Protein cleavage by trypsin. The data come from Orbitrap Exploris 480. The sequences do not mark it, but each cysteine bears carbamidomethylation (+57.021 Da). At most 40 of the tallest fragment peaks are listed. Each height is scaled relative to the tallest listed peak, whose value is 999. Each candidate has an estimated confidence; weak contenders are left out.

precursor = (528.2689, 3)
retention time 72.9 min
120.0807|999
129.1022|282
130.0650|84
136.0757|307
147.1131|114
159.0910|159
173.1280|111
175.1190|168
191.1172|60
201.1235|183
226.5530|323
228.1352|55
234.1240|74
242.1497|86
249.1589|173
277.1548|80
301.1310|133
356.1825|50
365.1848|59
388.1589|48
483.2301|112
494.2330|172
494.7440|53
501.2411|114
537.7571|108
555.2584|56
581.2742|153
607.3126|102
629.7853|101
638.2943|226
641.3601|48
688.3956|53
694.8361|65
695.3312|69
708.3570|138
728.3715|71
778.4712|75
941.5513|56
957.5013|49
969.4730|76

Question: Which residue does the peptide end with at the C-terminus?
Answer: Lysine, symbol K.

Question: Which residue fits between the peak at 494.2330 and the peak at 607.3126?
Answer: It works out to 113.0796, which fits leucine or isoleucine (L/I) (residue mass 113.0841).

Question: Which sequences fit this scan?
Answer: HYSIIGGFTIESMK (high)

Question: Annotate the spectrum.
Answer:
  147.1131 y1 +K
  365.1848 y3 +SM
  494.2330 y4 +E
  607.3126 y5 +I
  708.3570 y6 +T
  969.4730 y9 +GGF
  301.1310 b2 +HY
  388.1589 b3 +S
  501.2411 b4 +I
  728.3715 b7 +IGG
  129.1022 y1-H2O
  483.2301 b4-H2O
  173.1280 int. SI-CO
  201.1235 int. SI
  228.1352 int. IGG
  120.0807 imm. F
  136.0757 imm. Y